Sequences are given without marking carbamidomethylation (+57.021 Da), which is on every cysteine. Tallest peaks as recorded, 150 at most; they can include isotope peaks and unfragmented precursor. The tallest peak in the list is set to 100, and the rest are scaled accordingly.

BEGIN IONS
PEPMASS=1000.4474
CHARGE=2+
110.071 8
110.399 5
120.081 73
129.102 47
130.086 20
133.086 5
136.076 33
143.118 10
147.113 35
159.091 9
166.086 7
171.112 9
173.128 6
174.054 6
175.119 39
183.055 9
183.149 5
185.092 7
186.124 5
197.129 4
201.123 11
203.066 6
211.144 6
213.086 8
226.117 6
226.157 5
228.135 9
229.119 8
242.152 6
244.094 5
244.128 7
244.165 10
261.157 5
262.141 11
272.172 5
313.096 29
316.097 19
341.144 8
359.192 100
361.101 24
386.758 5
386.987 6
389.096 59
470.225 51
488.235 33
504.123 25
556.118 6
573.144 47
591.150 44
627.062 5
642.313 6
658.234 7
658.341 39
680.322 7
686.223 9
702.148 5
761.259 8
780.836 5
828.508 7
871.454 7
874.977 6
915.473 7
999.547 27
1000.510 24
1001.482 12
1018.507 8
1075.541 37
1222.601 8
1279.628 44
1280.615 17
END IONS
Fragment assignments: 147.113 [y1], 262.141 [y2], 359.192 [y3], 488.235 [y4], 658.341 [y6], 871.454 [y8], 1018.507 [y9], 1075.541 [y10], 1222.601 [y11], 1279.628 [y12], 129.102 [y1-H2O], 130.086 [y1-NH3], 244.128 [y2-H2O], 470.225 [y4-H2O], 389.096 [b3-NH3], 504.123 [b4-NH3], 591.150 [b5-NH3], 761.259 [b7-NH3], 143.118 [internal LG-CO], 171.112 [internal LG], 173.128 [internal SL-CO], 185.092 [internal PD-CO], 201.123 [internal SL], 203.066 [internal DS], 213.086 [internal PD], 120.081 [immonium F]
Candidates:
* CNMDSLGFGFNVGIEPDK (secure, 99%)
Elemental formula: C86H130N22O29S2; Precursor mass error: -0.7 ppm; Matched intensity: 59%; Bonds covered: 10 of 17; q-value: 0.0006; Observed mass: 1998.880 Da; Order not shown by the fragments: C1-L6, N11-V12, G13-I14

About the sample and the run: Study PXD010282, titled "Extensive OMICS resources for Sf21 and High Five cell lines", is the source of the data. Species listed for the study: Spodoptera frugiperda and Trichoplusia ni. The sample: strain: Sf21; material: cells; extract: tryptic peptides, high pH reversed-phase prefractionated; method: MaxQuant Andromeda peak list, HCD FTMS. enzyme=trypsin. The software merged each recognised isotope cluster into one peak at charge 1.